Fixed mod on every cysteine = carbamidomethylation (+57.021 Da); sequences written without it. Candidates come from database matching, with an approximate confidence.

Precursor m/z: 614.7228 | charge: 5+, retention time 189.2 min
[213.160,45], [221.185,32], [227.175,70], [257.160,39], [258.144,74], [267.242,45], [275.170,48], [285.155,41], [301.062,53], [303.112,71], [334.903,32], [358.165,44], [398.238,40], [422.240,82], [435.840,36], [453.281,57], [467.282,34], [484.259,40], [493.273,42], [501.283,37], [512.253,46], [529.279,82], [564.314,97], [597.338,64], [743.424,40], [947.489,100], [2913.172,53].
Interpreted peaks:
213.160,internal IV
227.175,b2
257.160,y2-H2O
258.144,y2-NH3
275.170,y2
285.155,internal LGN
303.112,internal GNM
398.238,b4
422.240,y3
493.273,y4
501.283,a5
512.253,b5-NH3
529.279,b5
564.314,y5
947.489,y9
Call: LLGNMIVIMMGHHLGKEFTPSAQAAFQK
Conf.: probable
Modifications: none
Theoretical neutral mass: 3068.5762 Da
Cleavages seen: 8 of 27
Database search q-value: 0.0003
Order not shown by the fragments: G3-N4, I6-T19, P20-Q23, Q27-K28

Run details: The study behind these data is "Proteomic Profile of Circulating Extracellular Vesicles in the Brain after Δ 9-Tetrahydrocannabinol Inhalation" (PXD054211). The biological material was derived from Rattus norvegicus. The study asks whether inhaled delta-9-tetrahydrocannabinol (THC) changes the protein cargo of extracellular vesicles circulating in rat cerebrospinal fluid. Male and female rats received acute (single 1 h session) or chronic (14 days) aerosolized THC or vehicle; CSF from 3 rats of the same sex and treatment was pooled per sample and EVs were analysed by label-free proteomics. The sample: strain: Wistar; material: cerebrospinal fluid extracellular vesicles; extract: size-exclusion EV isolation, RIPA lysis, tryptic digest. Digestion of the proteins employed trypsin. For these measurements the instrument was Q Exactive HF-X.